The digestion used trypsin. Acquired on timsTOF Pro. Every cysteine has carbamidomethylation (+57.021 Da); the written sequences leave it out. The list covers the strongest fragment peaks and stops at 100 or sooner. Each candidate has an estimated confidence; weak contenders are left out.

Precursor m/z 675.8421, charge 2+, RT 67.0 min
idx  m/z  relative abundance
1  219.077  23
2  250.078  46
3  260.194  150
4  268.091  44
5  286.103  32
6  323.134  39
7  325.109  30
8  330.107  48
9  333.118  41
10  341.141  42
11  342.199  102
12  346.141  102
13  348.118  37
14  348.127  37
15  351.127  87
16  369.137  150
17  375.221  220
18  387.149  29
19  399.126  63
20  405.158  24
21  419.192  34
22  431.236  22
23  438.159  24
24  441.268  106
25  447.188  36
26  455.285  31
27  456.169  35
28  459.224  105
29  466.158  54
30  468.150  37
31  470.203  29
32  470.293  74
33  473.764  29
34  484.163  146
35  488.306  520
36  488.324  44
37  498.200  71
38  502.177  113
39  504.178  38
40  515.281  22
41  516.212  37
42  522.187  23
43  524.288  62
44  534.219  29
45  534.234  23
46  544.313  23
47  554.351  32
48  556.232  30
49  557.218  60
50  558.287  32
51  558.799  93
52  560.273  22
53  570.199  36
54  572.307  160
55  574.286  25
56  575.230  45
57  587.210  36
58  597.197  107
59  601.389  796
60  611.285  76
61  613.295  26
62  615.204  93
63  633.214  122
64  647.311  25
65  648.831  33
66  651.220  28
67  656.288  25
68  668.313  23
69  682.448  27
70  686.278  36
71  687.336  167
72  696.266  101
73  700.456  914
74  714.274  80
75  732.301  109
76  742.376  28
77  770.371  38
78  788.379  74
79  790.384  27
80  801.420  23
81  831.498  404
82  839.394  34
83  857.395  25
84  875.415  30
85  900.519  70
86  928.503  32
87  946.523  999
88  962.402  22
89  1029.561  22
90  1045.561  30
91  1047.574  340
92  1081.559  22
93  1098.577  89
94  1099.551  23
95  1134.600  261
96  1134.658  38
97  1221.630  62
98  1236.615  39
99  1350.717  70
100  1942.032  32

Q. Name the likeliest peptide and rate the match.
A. MSSSEEVLDLLK (confidence 98%)

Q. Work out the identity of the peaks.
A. 219.077 is b2, 260.194 is y2, 342.199 is internal EVL, 441.268 is internal VLDL, 455.285 is internal LDLL, 470.293 is y4-18, 488.306 is y4, 504.178 is b5-18, 522.187 is b5, 558.287 is y10-17^2+, 601.389 is y5, 633.214 is b6-18, 651.220 is b6, 682.448 is y6-18, 700.456 is y6, 732.301 is b7-18, 1045.561 is y9

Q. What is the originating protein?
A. Tyrosine--tRNA ligase (A0A8C1K7E9, Cyprinus carpio), residues 223 to 234.